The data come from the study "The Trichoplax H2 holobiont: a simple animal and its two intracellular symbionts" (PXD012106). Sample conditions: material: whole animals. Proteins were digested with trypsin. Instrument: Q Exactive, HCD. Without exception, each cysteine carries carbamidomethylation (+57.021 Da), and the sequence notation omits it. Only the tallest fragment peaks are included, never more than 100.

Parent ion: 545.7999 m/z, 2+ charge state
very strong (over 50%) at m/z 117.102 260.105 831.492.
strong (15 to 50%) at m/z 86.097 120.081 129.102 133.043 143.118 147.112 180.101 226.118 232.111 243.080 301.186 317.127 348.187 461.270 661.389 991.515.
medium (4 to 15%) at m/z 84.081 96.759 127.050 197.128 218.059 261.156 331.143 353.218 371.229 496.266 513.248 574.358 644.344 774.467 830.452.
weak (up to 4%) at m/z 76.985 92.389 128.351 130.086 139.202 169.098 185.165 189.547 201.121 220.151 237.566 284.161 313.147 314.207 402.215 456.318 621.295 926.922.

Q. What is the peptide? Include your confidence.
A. {"VCGLSLISNK": "99%"}

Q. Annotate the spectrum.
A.
mz,ion
831.492,y8+
260.105,b2+
348.187,y3+
86.097,imm L/I
661.389,y6+
317.127,b3+
129.102,y1-H2O+
232.111,a2+
461.270,y4+
147.112,y1+
991.515,y9+
133.043,imm C(cam)
261.156,y2+
218.059,int CG
496.266,y9++
331.143,int CGL
774.467,y7+
84.081,imm K-NH3
371.229,int GLSL
574.358,y5+
830.452,b8+
314.207,int LSL
130.086,y1-NH3+
201.121,int LS

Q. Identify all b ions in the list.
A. b2, b3 and b8.

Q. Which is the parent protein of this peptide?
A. Purine nucleoside phosphorylase (TRIADDRAFT_51162, B3SCP0, Trichoplax adhaerens), residues 239 to 248 (not unique: other genes encoding it, 1).

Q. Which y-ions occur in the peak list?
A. y1, y2, y3, y4, y5, y6, y7, y8 and y9.

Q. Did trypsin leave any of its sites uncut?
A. No site was missed.